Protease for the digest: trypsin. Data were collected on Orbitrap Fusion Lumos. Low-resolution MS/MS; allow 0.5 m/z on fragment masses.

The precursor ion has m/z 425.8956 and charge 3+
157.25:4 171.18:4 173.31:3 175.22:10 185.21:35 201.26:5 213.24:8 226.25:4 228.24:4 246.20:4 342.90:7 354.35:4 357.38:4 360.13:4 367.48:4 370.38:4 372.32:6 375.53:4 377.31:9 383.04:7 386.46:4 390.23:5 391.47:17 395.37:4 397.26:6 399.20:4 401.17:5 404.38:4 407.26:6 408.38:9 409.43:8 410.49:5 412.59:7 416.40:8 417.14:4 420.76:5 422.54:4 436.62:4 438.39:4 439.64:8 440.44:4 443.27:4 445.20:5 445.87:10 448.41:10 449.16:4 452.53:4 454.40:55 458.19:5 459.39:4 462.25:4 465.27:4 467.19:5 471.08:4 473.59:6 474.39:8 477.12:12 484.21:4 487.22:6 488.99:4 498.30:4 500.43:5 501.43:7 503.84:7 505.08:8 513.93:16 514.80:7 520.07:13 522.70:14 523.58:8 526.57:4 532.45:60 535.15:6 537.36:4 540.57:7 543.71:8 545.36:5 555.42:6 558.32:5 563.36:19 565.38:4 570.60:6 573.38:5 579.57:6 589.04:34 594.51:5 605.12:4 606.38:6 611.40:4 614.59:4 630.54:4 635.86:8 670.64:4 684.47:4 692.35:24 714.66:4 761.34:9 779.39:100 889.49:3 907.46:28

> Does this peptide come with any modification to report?
Nope.

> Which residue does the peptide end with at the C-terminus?
The residue is arginine (R).

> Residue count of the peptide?
12 amino acid residues.

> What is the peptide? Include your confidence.
#1 VIGVKSEGEMAR (99%)

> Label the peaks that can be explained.
y7 at 779.39, y10^2 at 532.45, y8^2 at 454.40, a2 at 185.21, y11^2 at 589.04, y8 at 907.46, y6 at 692.35, y5 at 563.36, y1 at 175.22, y3 at 377.31, b2 at 213.24, y5-H2O at 545.36, y2 at 246.20

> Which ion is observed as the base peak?
The signal at m/z 779.39 corresponds to y7, namely the last 7 residues (SEGEMAR), charge 1+.

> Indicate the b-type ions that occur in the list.
b2.

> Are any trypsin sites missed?
The chain stayed uncut after K5, which makes 1.